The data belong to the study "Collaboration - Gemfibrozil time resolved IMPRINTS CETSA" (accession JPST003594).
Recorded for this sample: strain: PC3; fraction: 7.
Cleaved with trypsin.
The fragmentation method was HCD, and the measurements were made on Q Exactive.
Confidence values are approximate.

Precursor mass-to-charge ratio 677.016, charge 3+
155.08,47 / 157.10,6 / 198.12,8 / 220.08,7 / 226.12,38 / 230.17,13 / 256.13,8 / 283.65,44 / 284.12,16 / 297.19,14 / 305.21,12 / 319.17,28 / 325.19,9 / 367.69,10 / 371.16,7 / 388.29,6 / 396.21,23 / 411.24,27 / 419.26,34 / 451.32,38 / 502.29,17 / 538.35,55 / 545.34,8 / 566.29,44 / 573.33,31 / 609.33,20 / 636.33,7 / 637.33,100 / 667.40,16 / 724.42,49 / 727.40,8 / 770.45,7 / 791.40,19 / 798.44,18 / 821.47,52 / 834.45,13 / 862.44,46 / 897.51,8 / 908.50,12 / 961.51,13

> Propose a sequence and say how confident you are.
[+304.2071]-NM[+15.9949]APGAVC[+57.0215]SPGESK[+304.2071], very high

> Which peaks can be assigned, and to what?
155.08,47 int(PG) / 157.10,6 n/a / 198.12,8 n/a / 220.08,7 n/a / 226.12,38 int(APG) / 230.17,13 n/a / 256.13,8 n/a / 283.65,44 n/a / 284.12,16 int(PGE) / 297.19,14 n/a / 305.21,12 intact tag / 319.17,28 n/a / 325.19,9 int(PGAV) / 367.69,10 n/a / 371.16,7 int(SPGE) / 388.29,6 n/a / 396.21,23 n/a / 411.24,27 y5²⁺ / 419.26,34 b1 / 451.32,38 y1 / 502.29,17 b2-CH4SO / 538.35,55 y2 / 545.34,8 n/a / 566.29,44 b2 / 573.33,31 b3-CH4SO / 609.33,20 a3 / 636.33,7 n/a / 637.33,100 b3 / 667.40,16 y3 / 724.42,49 y4 / 727.40,8 b5-CH4SO / 770.45,7 n/a / 791.40,19 b5 / 798.44,18 b6-CH4SO / 821.47,52 y5 / 834.45,13 a6 / 862.44,46 b6 / 897.51,8 b7-CH4SO / 908.50,12 y6 / 961.51,13 b7

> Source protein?
182 kDa tankyrase-1-binding protein (TNKS1BP1, Q9C0C2), residues 1289 to 1302.

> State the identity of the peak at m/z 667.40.
m/z 667.40 represents y3, namely the last 3 residues (ESK), charge 1+.

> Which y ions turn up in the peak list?
y1, y2, y3, y4, y5 and y6.